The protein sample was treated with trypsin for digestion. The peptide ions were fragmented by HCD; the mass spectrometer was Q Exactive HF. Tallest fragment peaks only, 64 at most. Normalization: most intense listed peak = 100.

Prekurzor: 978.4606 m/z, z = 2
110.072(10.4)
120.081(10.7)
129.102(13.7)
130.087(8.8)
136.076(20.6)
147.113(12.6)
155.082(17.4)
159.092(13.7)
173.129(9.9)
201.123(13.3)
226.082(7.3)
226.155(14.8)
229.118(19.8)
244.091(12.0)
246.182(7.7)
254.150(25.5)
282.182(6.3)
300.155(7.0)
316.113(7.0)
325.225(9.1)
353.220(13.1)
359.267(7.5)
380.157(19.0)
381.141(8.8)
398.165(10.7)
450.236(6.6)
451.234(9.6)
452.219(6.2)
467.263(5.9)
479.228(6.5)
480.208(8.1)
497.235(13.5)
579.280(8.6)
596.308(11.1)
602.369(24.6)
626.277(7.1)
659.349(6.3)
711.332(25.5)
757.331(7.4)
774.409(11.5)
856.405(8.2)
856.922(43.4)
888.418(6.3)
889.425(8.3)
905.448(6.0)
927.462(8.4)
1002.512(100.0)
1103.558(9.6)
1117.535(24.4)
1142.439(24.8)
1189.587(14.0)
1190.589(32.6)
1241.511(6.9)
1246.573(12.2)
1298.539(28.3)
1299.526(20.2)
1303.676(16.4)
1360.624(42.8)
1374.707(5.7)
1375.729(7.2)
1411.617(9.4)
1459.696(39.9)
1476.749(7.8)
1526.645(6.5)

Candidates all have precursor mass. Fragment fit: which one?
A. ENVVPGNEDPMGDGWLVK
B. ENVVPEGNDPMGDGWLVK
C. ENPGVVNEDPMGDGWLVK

Answer: C
b and y ions with a match: 13 for A, 10 for B and 16 for C.

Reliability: near certain
Assigned peaks: 147.11 = y1+ +K | 246.18 = y2+ +V | 359.27 = y3+ +L | 602.37 = y5+ +GW | 774.41 = y7+ +GD | 905.45 = y8+ +M | 1002.51 = y9+ +P | 1117.54 = y10+ +D | 1246.57 = y11+ +E | 1360.62 = y12+ +N | 1459.70 = y13+ +V | 856.92 = y16++ +PGV | 244.09 = b2+ +EN | 398.17 = b4+ +PG | 497.24 = b5+ +V | 596.31 = b6+ +V | 129.10 = y1-H2O+ | 130.09 = y1-NH3+ | 888.42 = y8-NH3+ | 226.08 = b2-H2O+ | 380.16 = b4-H2O+ | 381.14 = b4-NH3+ | 479.23 = b5-H2O+ | 480.21 = b5-NH3+ | 579.28 = b6-NH3+ | 155.08 = PG internal | 254.15 = PGV internal | 353.22 = PGVV internal | 467.26 = PGVVN internal | 159.09 = W immonium